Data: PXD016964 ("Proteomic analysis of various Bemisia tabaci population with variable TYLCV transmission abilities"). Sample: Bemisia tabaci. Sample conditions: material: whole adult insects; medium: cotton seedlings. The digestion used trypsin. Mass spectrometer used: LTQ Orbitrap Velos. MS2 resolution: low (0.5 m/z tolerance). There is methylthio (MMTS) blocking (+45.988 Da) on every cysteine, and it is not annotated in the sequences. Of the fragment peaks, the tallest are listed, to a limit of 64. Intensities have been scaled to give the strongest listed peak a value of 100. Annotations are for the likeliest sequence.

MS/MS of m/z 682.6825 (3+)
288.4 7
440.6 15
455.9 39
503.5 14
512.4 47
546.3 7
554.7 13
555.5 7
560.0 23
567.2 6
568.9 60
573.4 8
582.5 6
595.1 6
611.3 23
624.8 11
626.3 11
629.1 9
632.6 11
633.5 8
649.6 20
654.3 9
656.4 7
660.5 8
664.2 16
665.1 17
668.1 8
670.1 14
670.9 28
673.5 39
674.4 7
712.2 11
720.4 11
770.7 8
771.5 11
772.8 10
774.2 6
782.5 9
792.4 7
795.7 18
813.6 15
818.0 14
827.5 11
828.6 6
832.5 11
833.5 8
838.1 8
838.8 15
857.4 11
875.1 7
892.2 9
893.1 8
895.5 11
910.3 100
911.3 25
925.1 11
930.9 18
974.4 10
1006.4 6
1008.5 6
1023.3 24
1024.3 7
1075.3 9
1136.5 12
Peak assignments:
455.9  y8 2+
512.4  y9 2+ or b9 2+
560.0  b10-H2O 2+
567.2  y10-H2O 2+
568.9  b10 2+
611.3  y5
668.1  b12 2+
712.2  y6
782.5  b7
838.8  y15 2+
857.4  b15 2+
895.5  b8 or y16 2+
910.3  y8
911.3  y8 iso1
1023.3  y9
1024.3  y9 iso1
1136.5  b10
Candidates, best first:
* QKIPLSDIQLPTTECASR [secure, 99%]
Formula: C86H148N24O29S2
Error: -1.4 ppm
Explained intensity: 45%
Backbone bonds with an ion: 7 of 17
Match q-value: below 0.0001
From protein: MICOS complex subunit MIC13 (BEMITA_LOCUS6782, A0A9P0AAT5)
Protein positions: 95-112
Species: Bemisia tabaci
Observed mass: 2045.026 Da
Order taken from the database: Q1-I3, P4-D7, I8-Q9, P11-T12, E14-C15, A16-R18